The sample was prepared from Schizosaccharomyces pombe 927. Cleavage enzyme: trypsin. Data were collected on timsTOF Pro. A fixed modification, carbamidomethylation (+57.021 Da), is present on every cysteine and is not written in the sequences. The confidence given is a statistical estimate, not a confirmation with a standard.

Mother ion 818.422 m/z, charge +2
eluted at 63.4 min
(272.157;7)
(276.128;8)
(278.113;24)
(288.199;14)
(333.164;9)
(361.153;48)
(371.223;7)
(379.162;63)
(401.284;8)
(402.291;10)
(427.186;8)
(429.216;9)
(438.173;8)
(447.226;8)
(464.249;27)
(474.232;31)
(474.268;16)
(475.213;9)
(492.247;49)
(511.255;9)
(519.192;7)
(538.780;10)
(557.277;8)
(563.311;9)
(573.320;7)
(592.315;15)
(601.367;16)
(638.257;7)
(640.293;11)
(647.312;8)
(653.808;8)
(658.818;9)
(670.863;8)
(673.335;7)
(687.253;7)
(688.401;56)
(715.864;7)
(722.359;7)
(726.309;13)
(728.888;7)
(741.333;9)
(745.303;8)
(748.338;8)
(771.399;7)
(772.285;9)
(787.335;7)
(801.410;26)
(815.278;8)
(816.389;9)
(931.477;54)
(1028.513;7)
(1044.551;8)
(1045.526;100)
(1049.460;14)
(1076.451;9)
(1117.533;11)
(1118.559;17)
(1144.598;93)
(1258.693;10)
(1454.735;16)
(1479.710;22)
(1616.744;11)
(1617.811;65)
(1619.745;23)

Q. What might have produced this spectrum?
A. YNTIVNNESAEIIR (firm)

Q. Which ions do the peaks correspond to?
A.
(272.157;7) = none
(276.128;8) = none
(278.113;24) = b2
(288.199;14) = y2
(333.164;9) = none
(361.153;48) = b3-18
(371.223;7) = none
(379.162;63) = b3
(401.284;8) = y3
(402.291;10) = none
(427.186;8) = none
(429.216;9) = none
(438.173;8) = none
(447.226;8) = none
(464.249;27) = a4
(474.232;31) = b4-18
(474.268;16) = none
(475.213;9) = b4-17
(492.247;49) = b4
(511.255;9) = none
(519.192;7) = none
(538.780;10) = none
(557.277;8) = none
(563.311;9) = none
(573.320;7) = none
(592.315;15) = none
(601.367;16) = y5
(638.257;7) = none
(640.293;11) = none
(647.312;8) = none
(653.808;8) = none
(658.818;9) = none
(670.863;8) = y12-18(2+)
(673.335;7) = none
(687.253;7) = none
(688.401;56) = y6
(715.864;7) = none
(722.359;7) = none
(726.309;13) = none
(728.888;7) = none
(741.333;9) = none
(745.303;8) = none
(748.338;8) = none
(771.399;7) = none
(772.285;9) = none
(787.335;7) = none
(801.410;26) = none
(815.278;8) = none
(816.389;9) = none
(931.477;54) = y8
(1028.513;7) = y9-17
(1044.551;8) = none
(1045.526;100) = y9
(1049.460;14) = none
(1076.451;9) = none
(1117.533;11) = none
(1118.559;17) = none
(1144.598;93) = y10
(1258.693;10) = none
(1454.735;16) = none
(1479.710;22) = none
(1616.744;11) = none
(1617.811;65) = none
(1619.745;23) = none